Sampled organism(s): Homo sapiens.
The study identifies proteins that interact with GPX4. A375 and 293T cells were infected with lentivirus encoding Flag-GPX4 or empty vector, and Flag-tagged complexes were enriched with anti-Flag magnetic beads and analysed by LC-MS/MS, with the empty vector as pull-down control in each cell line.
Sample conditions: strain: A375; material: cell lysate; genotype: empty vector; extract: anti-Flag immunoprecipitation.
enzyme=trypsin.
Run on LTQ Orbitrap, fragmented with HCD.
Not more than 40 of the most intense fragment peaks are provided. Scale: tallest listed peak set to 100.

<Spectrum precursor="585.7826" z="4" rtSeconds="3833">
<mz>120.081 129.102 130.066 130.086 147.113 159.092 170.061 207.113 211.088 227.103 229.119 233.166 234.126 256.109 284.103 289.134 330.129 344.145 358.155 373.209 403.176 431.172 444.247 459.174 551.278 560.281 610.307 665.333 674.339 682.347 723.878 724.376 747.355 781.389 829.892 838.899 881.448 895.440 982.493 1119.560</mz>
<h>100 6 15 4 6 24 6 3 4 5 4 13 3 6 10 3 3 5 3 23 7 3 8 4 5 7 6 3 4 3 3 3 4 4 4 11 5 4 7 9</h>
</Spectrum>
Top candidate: unassigned
Measured neutral mass: 2339.101 Da